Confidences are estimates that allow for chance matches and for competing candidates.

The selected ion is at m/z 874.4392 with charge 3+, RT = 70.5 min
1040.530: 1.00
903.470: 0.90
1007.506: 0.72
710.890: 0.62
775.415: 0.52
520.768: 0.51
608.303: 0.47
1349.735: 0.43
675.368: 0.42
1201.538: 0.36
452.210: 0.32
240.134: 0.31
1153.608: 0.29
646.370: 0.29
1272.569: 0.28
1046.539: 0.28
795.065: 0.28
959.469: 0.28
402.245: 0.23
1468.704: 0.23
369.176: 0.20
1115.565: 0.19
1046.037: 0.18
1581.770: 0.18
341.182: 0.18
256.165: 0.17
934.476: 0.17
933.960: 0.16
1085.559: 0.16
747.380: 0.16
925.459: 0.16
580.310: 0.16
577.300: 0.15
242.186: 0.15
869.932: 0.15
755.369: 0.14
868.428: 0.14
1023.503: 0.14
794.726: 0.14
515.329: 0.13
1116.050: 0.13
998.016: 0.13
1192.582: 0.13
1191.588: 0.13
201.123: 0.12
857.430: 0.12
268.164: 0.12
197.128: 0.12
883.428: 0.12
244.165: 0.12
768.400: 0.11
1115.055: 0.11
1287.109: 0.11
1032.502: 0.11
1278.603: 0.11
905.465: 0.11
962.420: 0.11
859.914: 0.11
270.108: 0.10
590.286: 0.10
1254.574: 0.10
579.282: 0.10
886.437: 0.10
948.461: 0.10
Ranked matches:
#1 QKPDGVFQE[+57.0215]DAPVIHQEMIGGLR 0.70
Neutral mass: 2620.296 Da
Interpreted peaks:
int PV 197.128
b2-NH3 240.134
int APV 268.164
int PDG 270.108
int KPD 341.182
int PDGV 369.176
y4 402.245
b4-NH3 452.210
y5 515.329
y9++ 520.768
y10++ 577.300
b6-NH3 608.303
y6 646.370
y12++ 675.368
y13++ 710.890
b7-NH3 755.369
y14++ 768.400
y7 775.415
b15++ 859.914
p-H2O+++ 868.428
b8-NH3 883.428
y8-NH3 886.437
y8 903.470
y16++ 925.459
y9-NH3 1023.503
y9 1040.530
y10 1153.608
b10 1201.538
b11-H2O 1254.574
b11 1272.569
y12 1349.735
b13 1468.704
b14 1581.770

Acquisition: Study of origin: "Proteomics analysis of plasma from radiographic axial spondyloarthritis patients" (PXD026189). The sample is from Homo sapiens. Recorded for this sample: material: depleted plasma; treatment: adalimumab; clinical group: axial spondyloarthritis, non-responder. Digestion of the proteins employed trypsin. For these measurements the instrument was Q Exactive HF.